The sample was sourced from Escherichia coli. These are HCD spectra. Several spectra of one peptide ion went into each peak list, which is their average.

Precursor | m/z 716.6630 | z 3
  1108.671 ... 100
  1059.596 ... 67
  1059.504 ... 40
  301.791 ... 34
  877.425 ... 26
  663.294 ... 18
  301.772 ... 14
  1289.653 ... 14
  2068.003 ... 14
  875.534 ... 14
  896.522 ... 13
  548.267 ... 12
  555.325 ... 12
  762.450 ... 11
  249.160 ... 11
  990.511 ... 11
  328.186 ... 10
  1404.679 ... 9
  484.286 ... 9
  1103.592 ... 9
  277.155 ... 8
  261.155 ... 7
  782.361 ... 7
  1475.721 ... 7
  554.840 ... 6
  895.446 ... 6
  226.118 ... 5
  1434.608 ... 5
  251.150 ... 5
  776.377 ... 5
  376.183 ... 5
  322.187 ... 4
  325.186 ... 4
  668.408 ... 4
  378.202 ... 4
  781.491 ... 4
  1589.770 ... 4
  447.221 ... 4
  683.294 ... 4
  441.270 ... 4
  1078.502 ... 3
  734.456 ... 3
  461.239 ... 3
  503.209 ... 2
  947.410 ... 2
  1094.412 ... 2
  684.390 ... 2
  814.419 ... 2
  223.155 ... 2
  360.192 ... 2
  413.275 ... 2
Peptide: LYTT(ph)NADGELITIDTADNK
How sure: 70%
Other contenders: LYT(ph)TNADGELITIDTADNK (confidence 25%)
Protein match: Uncharacterized protein YncE (yncE, P76116); Protein positions: 199-217; Protein's organism: Escherichia coli
Peak labels (first sequence):
261.155  y2
376.183  y3
447.221  y4
548.267  y5
663.294  y6
776.377  y7
877.425  y8
990.511  y9
1103.592  y10
1289.653  y12
1404.679  y13
1475.721  y14
1589.770  y15
277.155  b2
378.202  b3
360.192  b3-H2O
461.239  b4-H3PO4
947.410  b9-H3PO4
249.160  a2